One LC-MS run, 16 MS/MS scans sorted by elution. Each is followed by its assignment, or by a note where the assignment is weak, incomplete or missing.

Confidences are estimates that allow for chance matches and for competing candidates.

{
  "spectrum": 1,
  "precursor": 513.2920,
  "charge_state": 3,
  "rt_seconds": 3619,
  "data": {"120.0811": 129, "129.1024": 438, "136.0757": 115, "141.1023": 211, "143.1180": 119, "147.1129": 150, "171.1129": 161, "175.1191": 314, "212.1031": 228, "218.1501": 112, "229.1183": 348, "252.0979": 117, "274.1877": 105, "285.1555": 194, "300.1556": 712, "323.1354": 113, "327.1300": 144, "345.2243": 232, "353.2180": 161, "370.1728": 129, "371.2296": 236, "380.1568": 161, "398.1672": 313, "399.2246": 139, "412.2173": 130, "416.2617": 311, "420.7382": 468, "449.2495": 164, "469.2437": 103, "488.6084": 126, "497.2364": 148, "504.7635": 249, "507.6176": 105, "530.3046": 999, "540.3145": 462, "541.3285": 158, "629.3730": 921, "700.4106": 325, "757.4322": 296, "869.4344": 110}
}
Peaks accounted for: nothing assigned
First choice: no peptide assigned

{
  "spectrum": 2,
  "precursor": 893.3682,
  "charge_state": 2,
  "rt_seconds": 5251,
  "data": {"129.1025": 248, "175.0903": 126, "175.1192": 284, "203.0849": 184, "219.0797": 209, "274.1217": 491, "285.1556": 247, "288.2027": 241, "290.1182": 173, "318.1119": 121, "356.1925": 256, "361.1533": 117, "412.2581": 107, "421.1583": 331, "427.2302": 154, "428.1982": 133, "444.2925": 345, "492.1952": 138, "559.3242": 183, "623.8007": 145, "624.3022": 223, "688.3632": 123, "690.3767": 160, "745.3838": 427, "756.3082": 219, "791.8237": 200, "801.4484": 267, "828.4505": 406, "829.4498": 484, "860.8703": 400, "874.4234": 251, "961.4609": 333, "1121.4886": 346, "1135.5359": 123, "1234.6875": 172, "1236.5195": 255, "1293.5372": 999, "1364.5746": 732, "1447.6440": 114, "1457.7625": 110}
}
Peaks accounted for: 1293.5372 y12 | 1364.5746 y13 | 274.1217 b3 | 745.3838 y7 | 860.8703 precursor-CH4SO 2+ | 1121.4886 y10 | 444.2925 y4 | 961.4609 y9 | 421.1583 b4 | 175.1192 y1 | 1236.5195 y11 | 874.4234 y8 | 288.2027 y2 | 756.3082 y14 2+ | 219.0797 internal AM[Oxidation] | 791.8237 y15 2+ | 203.0849 b2 | 559.3242 y5 | 290.1182 internal AAM[Oxidation] | 492.1952 b5 | 428.1982 b5-CH4SO | 175.0903 a2 | 688.3632 y6 | 361.1533 internal AAM[Oxidation]A
First choice: MAAM[Oxidation]AGDC[Carbamidomethyl]SEGEDGVIR as its M+1 isotope
Estimated confidence: very strong, 98%
Bonds covered: 14 of 16
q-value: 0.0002

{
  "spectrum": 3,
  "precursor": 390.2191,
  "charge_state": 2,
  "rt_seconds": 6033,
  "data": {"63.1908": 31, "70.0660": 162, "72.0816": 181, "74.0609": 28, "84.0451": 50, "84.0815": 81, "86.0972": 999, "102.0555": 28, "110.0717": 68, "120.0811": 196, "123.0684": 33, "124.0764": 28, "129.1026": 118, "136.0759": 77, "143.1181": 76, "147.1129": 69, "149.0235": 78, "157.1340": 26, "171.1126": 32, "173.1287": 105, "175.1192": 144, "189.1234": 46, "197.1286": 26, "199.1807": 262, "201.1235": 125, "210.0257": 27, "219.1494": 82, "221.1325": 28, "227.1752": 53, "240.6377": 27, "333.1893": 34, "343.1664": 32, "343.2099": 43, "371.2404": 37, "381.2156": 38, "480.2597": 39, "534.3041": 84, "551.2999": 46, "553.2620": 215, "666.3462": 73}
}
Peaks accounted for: 86.0972 immonium L/I | 199.1807 a2 | 553.2620 y5 | 120.0811 immonium F | 129.1026 y1-H2O | 84.0815 immonium K-NH3 | 143.1181 internal LG-CO | 666.3462 y6 | 147.1129 y1 | 227.1752 b2 | 381.2156 y3 | 171.1126 internal LG
First choice: LLGN[Deamidated]SFK
Estimated confidence: weak, 50%

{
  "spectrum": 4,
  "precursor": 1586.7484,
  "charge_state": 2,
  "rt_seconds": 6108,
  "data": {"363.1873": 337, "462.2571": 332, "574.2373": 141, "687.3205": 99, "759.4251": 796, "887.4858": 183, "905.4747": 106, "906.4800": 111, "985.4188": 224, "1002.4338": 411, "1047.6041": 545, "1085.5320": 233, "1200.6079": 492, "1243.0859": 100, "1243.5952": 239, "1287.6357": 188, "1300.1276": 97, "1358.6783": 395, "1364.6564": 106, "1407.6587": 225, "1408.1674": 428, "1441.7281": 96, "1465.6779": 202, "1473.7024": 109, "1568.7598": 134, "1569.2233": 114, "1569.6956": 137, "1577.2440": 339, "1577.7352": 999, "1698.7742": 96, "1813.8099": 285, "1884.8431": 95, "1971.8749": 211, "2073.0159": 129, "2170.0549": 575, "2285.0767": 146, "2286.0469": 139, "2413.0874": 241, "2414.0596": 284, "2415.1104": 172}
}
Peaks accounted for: 1577.7352 precursor-NH3 2+ | 759.4251 y7 | 2170.0549 y21 | 1200.6079 y11 | 1408.1674 y27 2+ 13C | 1002.4338 b9 | 1358.6783 y13 | 1577.2440 precursor-H2O 2+ | 363.1873 y3 | 462.2571 y4 | 1813.8099 b17 | 2413.0874 b23 | 1243.5952 y24 2+ 13C | 1085.5320 y21 2+ | 1407.6587 y27 2+ | 985.4188 b9-NH3 | 1971.8749 b19 | 1287.6357 y12 | 887.4858 y8 | 574.2373 b5 | 2073.0159 y20 | 1473.7024 y14 | 1243.0859 y24 2+ | 687.3205 b6 | 1698.7742 b16 | 1884.8431 b18
First choice: IEDSEISNNPPGSTKEDASPSEQPTVVSEK as its M+1 isotope
Estimated confidence: strong, 90%
Bonds covered: 13 of 29
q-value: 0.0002

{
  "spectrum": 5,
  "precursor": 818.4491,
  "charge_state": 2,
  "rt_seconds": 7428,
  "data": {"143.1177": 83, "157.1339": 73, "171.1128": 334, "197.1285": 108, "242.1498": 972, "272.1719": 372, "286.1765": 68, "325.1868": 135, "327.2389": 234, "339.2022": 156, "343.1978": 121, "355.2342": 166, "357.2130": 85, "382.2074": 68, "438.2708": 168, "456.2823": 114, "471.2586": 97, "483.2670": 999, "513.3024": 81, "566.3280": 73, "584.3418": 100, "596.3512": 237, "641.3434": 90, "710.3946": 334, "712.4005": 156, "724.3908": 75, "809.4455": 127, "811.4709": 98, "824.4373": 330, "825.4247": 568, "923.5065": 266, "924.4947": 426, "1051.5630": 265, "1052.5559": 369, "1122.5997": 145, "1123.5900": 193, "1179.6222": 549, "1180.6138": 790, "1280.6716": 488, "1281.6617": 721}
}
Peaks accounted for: 483.2670 y4 | 242.1498 b3 | 1180.6138 y11 | 1281.6617 y12 | 825.4247 y7 | 924.4947 y8 | 272.1719 y2 | 1052.5559 y9 | 171.1128 b2 | 710.3946 y6 | 596.3512 y5 | 327.2389 a4 | 1123.5900 y10 | 438.2708 b5-H2O | 355.2342 b4 | 712.4005 b8 | 325.1868 internal NLP | 809.4455 precursor-H2O 2+ | 343.1978 internal ALTG | 456.2823 b5 | 584.3418 b7 | 811.4709 b9 | 357.2130 internal AALT | 143.1177 a2 | 513.3024 b6 | 724.3908 y14-H2O 2+ | 566.3280 b7-H2O | 286.1765 internal ALT
First choice: VAALTGAQVN[Deamidated]NLPNPR
Estimated confidence: strong, 85%
Runners-up: VAALTGAQVNNLPNPR as its M+1 isotope, very weak, 5%; VAALTGAQVNN[Deamidated]LPNPR, very weak, 5%
Bonds covered: 12 of 15
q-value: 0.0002

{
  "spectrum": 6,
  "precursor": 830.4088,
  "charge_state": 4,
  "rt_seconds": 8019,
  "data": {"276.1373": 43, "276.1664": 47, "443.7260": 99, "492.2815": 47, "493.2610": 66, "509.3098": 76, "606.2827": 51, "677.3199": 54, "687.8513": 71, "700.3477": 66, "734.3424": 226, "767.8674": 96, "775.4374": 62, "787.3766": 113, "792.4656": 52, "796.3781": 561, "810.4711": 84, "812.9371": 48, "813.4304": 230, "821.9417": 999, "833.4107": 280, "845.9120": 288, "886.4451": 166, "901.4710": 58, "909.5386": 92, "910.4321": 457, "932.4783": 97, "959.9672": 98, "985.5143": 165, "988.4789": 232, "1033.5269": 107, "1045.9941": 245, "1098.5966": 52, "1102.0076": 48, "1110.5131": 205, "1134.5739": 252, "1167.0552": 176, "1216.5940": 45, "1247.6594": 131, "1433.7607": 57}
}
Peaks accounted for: 796.3781 y15 2+ | 910.4321 y17 2+ | 845.9120 y16 2+ | 1045.9941 y20 2+ | 988.4789 y19 2+ | 1110.5131 y21 2+ | 1167.0552 y22 2+ | 886.4451 b8 | 985.5143 b9 | 787.3766 b7 | 443.7260 b8 2+ | 959.9672 y18 2+ | 767.8674 y14 2+ | 687.8513 y13 2+ | 493.2610 b9 2+ | 700.3477 b13 2+ | 1098.5966 b10 | 1102.0076 y21-NH3 2+ | 276.1664 y2 | 1216.5940 y23 2+ | 276.1373 b2
First choice: KM[Oxidation]PQTGQVVLEDGVEVGC[Carbamidomethyl]GSTIDRPSVGETR as its M+1 isotope
Estimated confidence: very strong, 98%
Bonds covered: 14 of 30
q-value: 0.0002

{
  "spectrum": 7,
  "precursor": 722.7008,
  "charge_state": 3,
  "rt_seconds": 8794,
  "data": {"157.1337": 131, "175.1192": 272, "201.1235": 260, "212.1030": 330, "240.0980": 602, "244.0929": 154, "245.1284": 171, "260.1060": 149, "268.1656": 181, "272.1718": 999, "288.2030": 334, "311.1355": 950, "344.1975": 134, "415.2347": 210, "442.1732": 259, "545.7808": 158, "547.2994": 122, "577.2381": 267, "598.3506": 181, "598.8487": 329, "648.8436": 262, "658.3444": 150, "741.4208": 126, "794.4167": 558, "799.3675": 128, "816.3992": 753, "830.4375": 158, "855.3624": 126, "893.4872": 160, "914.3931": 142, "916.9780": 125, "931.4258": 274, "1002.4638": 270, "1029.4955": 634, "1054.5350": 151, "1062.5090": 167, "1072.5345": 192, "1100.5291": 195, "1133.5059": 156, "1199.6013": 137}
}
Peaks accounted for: 794.4167 y7 | 288.2030 y2 | 931.4258 b17-NH3 2+ | 175.1192 y1 | 1062.5090 b9 | 893.4872 y8
First choice: VFKLNTDEN[Deamidated]PNVASQYGIR
Estimated confidence: weak, 40%
Runners-up: VFKLN[Deamidated]TDENPNVASQYGIR, very weak, 35%

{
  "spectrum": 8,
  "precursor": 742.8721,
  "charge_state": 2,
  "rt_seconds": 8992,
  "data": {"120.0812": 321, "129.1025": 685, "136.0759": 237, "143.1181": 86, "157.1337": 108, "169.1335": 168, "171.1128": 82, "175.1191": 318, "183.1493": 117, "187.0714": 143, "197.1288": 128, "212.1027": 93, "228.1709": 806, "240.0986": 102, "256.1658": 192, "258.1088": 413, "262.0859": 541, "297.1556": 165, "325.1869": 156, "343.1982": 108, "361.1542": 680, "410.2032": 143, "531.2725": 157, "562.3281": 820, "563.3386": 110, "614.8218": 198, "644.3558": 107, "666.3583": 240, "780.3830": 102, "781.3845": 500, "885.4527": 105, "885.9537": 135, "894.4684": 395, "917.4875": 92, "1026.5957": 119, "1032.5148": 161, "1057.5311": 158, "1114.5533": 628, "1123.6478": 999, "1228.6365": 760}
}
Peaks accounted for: 1114.5533 y9 | 781.3845 y6 | 258.1088 b3 | 894.4684 y7 | 175.1191 y1 | 666.3583 y5 | 136.0759 immonium Y | 1057.5311 y8 | 410.2032 b5-H2O | 187.0714 b2 | 240.0986 b3-H2O
First choice: EGAIGYLN[Deamidated]QSYIR
Estimated confidence: strong, 85%
Runners-up: EGAIGYLNQ[Deamidated]SYIR, very weak, 10%
Bonds covered: 8 of 12
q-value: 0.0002

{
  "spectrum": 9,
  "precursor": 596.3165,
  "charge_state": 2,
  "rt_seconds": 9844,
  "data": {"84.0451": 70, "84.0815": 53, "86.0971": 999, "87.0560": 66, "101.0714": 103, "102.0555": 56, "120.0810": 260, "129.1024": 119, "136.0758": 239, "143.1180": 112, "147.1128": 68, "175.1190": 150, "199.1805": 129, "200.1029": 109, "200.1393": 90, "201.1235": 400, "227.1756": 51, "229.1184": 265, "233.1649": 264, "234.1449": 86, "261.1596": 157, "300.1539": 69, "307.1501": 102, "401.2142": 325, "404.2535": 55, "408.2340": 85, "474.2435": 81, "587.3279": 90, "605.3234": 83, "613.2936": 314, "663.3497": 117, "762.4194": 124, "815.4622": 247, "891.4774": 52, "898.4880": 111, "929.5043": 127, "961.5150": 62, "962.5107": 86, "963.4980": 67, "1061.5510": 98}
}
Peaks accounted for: 86.0971 immonium L/I | 201.1235 a2 | 229.1184 b2 | 762.4194 y7 | 129.1024 y1-H2O | 663.3497 y6 | 101.0714 immonium Q | 234.1449 y2 | 962.5107 y9 13C | 84.0451 immonium Q-NH3 | 300.1539 b3 | 147.1128 y1 | 961.5150 y9 | 404.2535 y4 | 84.0815 immonium K-NH3
First choice: DLAQVMQGISK as its M+2 isotope
Estimated confidence: strong, 90%
Bonds covered: 7 of 10
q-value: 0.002

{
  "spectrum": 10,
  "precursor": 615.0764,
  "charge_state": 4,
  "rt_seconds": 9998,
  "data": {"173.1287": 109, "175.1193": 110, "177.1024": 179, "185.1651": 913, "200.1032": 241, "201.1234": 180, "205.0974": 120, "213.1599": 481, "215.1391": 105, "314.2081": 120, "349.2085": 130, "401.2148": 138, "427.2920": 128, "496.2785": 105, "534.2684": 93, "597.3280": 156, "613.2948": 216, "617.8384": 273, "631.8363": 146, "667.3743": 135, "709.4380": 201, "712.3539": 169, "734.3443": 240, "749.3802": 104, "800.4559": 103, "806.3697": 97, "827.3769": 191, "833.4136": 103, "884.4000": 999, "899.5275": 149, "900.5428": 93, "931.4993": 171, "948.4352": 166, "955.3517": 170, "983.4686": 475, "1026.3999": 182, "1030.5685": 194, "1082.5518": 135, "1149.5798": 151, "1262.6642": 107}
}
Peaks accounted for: 884.4000 y8 | 185.1651 a2 | 213.1599 b2 | 983.4686 y9 | 827.3769 y7 | 201.1234 internal LS | 712.3539 y6 | 597.3280 y5 | 631.8363 b11 2+ | 349.2085 y3 | 314.2081 internal TLV | 173.1287 internal LS-CO | 1262.6642 b11 | 496.2785 y4 | 215.1391 internal TL
First choice: LVLSDFN[Deamidated]KKDTLVVGDDTFTTK
Estimated confidence: moderate, 75%

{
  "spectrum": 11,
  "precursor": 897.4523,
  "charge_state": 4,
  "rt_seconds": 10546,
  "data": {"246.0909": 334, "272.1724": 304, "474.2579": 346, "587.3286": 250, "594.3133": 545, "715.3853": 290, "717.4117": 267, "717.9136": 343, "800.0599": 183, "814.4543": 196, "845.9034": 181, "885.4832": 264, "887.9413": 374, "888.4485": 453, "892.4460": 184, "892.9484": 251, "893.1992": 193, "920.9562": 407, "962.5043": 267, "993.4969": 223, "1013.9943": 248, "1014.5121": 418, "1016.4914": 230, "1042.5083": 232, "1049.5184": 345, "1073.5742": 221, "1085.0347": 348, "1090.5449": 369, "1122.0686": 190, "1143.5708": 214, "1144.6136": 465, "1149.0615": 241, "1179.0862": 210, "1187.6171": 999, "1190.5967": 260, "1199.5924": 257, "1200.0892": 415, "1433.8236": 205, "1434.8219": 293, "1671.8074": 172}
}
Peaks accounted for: 1187.6171 y10 | 594.3133 y10 2+ | 888.4485 y7-NH3 | 1200.0892 b22 2+ 13C | 920.9562 b17 2+ | 1085.0347 b20 2+ | 1049.5184 b19 2+ | 962.5043 y8 | 1199.5924 b22 2+ | 1013.9943 b18 2+ | 1149.0615 b21 2+ | 1042.5083 b10 | 1143.5708 b11 | 892.4460 precursor-H2O 4+ | 800.0599 b22 3+
First choice: RVDADGVITDTPDRSELWAAQTPQGFQVDQLR as its M+2 isotope
Estimated confidence: strong, 90%
Bonds covered: 9 of 31
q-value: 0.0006

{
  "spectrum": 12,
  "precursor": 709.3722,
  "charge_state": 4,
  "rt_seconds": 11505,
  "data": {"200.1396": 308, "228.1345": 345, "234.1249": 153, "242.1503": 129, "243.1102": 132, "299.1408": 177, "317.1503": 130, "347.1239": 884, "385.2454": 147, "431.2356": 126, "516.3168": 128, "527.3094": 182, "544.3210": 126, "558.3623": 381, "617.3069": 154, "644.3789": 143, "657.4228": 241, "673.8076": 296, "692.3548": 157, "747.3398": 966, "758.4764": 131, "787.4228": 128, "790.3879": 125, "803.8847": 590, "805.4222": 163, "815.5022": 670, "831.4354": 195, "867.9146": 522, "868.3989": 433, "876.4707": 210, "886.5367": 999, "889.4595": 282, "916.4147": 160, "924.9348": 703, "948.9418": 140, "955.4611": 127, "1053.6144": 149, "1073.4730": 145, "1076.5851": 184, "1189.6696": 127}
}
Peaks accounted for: 886.5367 y10 | 747.3398 b12 2+ | 924.9348 b15 2+ | 815.5022 y9 | 803.8847 b13 2+ | 867.9146 b14 2+ | 558.3623 y6 | 228.1345 internal VAG | 673.8076 b11 2+ | 916.4147 b15-NH3 2+ | 243.1102 internal QN | 758.4764 y8 | 242.1503 internal IQ
First choice: LKEEERSESEEFIQNVAGTVGLAAVK as its M+1 isotope
Estimated confidence: strong, 90%
Bonds covered: 9 of 25
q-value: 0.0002

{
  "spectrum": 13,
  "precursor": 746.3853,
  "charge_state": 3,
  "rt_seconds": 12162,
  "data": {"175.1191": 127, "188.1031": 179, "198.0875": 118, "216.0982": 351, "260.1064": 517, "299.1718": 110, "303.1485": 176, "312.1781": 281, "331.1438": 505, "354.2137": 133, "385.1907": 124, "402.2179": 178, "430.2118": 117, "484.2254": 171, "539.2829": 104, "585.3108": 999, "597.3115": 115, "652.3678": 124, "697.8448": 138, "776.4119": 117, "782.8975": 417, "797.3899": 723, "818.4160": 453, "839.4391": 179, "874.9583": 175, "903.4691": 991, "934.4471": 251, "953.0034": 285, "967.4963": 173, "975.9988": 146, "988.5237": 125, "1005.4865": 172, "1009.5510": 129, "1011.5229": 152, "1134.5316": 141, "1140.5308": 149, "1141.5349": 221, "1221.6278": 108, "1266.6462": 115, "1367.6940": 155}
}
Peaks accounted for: 585.3108 y5 | 903.4691 y17 2+ | 797.3899 y7 | 260.1064 b3 | 331.1438 b4 | 818.4160 y15 2+ | 782.8975 y14 2+ | 953.0034 y18 2+ | 934.4471 y8 | 402.2179 a5 | 303.1485 a4 | 874.9583 y16 2+ | 1005.4865 y9 | 1134.5316 y10 | 697.8448 y12 2+ | 175.1191 y1 | 988.5237 b11 | 430.2118 b5 | 299.1718 internal GLAG
First choice: AGMAVGLAGLFLEAHPDPNQAR as its M+2 isotope
Estimated confidence: very strong, 99%
Bonds covered: 14 of 21
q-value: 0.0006

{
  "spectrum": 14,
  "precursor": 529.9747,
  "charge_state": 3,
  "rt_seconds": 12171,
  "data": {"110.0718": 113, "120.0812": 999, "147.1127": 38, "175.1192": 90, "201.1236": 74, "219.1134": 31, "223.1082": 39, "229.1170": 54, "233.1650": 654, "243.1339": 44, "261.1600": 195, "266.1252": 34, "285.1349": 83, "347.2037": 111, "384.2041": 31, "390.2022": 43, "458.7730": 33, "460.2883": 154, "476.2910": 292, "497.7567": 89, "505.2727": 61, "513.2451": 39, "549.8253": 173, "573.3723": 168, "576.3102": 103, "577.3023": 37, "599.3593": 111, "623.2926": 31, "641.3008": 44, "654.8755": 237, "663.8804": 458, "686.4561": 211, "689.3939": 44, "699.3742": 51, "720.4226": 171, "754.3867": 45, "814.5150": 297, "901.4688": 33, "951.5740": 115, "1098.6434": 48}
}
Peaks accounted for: 120.0812 immonium F | 233.1650 a2 | 663.8804 y11 2+ | 814.5150 y7 | 476.2910 y8 2+ | 654.8755 y11-H2O 2+ | 686.4561 y6 | 261.1600 b2 | 549.8253 y9 2+ | 720.4226 y12 2+ | 573.3723 y5 | 460.2883 y4 | 951.5740 y8 | 110.0718 immonium H | 599.3593 y10 2+ | 347.2037 y3 | 175.1192 y1 | 285.1349 internal FH | 201.1236 internal EV-CO | 229.1170 internal EV | 1098.6434 y9 | 243.1339 internal LE | 390.2022 b3 | 513.2451 internal EVFH | 266.1252 internal HQ | 384.2041 internal VFH
First choice: FLEVFHQLLITAR as its M+1 isotope
Estimated confidence: very strong, 99%
Bonds covered: 11 of 12
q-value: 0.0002

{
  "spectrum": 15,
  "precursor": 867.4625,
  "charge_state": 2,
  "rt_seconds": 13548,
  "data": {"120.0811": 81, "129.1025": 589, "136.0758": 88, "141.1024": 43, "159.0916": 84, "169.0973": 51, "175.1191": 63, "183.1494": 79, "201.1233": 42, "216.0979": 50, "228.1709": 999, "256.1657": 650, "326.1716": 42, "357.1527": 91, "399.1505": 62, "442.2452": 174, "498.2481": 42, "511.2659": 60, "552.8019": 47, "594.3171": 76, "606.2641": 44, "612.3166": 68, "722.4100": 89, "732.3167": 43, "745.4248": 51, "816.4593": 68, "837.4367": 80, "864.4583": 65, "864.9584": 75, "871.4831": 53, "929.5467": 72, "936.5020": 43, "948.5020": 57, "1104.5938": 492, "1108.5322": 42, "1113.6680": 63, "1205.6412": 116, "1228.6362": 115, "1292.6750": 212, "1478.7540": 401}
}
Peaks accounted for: 228.1709 a2 | 256.1657 b2 | 129.1025 a1 | 1104.5938 y10 | 1478.7540 y13 | 1292.6750 y12 | 442.2452 b3 | 1205.6412 y11 | 722.4100 y6 | 159.0916 immonium W | 120.0811 immonium F | 837.4367 y7 | 594.3171 y11-H2O 2+ | 612.3166 b5-H2O | 511.2659 b4-H2O | 169.0973 internal PA | 552.8019 y10 2+ | 936.5020 y8 | 141.1024 internal PA-CO
First choice: [Carbamidomethyl]-VVWSTPAVDFSDLLK
Estimated confidence: weak, 60%

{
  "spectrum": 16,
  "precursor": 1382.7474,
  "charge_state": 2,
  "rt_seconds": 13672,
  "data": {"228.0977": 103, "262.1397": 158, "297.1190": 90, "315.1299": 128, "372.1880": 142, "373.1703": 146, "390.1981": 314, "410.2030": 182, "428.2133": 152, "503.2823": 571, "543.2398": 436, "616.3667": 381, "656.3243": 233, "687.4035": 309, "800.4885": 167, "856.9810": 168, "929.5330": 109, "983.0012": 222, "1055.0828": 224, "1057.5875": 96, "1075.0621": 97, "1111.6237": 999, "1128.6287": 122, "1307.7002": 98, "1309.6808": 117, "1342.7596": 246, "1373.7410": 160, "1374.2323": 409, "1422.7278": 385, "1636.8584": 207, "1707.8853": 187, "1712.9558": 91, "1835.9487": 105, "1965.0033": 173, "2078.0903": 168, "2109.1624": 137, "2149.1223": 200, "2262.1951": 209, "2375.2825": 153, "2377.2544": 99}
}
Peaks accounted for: 1374.2323 precursor-NH3 2+ 13C | 1055.0828 y19 2+ | 1636.8584 y15-NH3 | 1373.7410 precursor-NH3 2+ | 2109.1624 y19
First choice: LEALLDQAQQAGRVLIGGEINRDQR as its M+1 isotope
Estimated confidence: very weak, 35%
Runners-up: NVQRWLVRQEPQWSELEALLNR, very weak, 20%; KQAAADAPELLNTRIQEVQAQVNTR, very weak, 5%

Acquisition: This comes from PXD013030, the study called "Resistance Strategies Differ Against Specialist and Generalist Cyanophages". Enzyme: trypsin. Fragmentation was carried out by HCD, with Q Exactive as the instrument.